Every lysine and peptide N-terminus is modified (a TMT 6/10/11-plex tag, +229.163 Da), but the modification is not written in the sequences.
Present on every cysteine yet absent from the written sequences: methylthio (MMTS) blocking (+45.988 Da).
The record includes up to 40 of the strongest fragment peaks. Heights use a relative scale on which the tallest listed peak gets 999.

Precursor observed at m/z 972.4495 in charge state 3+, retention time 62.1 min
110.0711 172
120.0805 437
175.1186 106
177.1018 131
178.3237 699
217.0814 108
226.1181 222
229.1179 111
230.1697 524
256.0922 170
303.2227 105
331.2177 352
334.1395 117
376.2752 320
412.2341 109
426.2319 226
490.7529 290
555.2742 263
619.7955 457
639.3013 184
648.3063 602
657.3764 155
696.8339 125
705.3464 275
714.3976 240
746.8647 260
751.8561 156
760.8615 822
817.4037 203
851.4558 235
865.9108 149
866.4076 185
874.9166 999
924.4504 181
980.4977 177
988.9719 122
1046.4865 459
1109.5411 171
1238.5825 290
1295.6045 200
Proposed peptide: TPGATGHEEEGPQLDVEDLNTGFEGS
Assignment confidence: high
Modified residues: only the fixed ones; Formula: C120[13C]4H188N31[15N]O49; Precursor error: -1.4 ppm; Intensity explained: 80%; Bond coverage: 15 of 25; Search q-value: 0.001; From protein: Isoform 2 of Sarcalumenin (Srl, Q7TQ48-1); Residues: 407-432; Termini: one end was not made by the enzyme; Order taken from the database: P2-T5, L19-S26
Peak identities:
110.0711 172 immonium H
120.0805 437 immonium F
175.1186 106 ?
177.1018 131 ?
178.3237 699 ?
217.0814 108 ?
226.1181 222 internal PQ
229.1179 111 internal LD
230.1697 524 whole tag
256.0922 170 ?
303.2227 105 a1
331.2177 352 b1
334.1395 117 internal GFE
376.2752 320 ?
412.2341 109 ?
426.2319 226 b7^2
490.7529 290 b8^2
555.2742 263 b9^2
619.7955 457 b10^2
639.3013 184 b11-18^2
648.3063 602 b11^2
657.3764 155 b5
696.8339 125 b12^2
705.3464 275 ?
714.3976 240 b6
746.8647 260 ?
751.8561 156 b13-18^2
760.8615 822 b13^2
817.4037 203 b14^2
851.4558 235 b7
865.9108 149 b15-18^2
866.4076 185 b15-17^2
874.9166 999 b15^2
924.4504 181 b16^2
980.4977 177 b8
988.9719 122 b17^2
1046.4865 459 b18^2
1109.5411 171 b9
1238.5825 290 b10
1295.6045 200 b11

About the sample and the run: This sample is of Mus musculus origin. Sample conditions: strain: C57BL/6J; material: quadriceps muscle; extract: TiO2 phosphopeptide enrichment (acetyl-lysine flow-through); sex: female; mixed groups: young, aged, aged + Corylin, pooled reference. Enzyme: trypsin. Recorded on Orbitrap Fusion Lumos.